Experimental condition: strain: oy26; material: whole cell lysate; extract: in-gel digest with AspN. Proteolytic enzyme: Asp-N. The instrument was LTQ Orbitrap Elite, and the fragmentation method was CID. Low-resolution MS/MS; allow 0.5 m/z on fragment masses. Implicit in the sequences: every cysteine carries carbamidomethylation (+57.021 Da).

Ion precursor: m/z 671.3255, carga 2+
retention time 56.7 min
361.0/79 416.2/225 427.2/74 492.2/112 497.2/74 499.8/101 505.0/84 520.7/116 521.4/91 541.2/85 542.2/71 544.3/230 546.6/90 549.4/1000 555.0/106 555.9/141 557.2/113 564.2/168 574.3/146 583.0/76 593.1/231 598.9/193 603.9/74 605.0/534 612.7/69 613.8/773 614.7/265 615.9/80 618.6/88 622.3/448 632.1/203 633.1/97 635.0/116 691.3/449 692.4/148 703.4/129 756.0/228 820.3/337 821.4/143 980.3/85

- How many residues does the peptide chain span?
  Residues: 12.

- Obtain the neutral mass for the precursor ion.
  Result 1340.636 Da; calc: (m/z − 1.00728) × 2.

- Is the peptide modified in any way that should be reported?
  No modification to report.

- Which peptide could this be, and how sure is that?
  DEGGYEFKRAAV
P(correct): 99%

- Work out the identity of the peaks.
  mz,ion
549.4,y10^2
613.8,y11^2
691.3,y6
820.3,y7
544.3,y5
416.2,y4
692.4,y6 M+1
821.4,y7 M+1
520.7,y9^2
492.2,y8^2
603.9,b11-H2O^2
612.7,b11^2

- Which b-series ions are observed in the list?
  b11.

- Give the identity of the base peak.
  The peak at m/z 549.4 is assigned to y10^2, which represents the last 10 residues (GGYEFKRAAV), charge 2+.

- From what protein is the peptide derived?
  Probable coatomer subunit gamma (sec21, P87140), residues 427 to 438.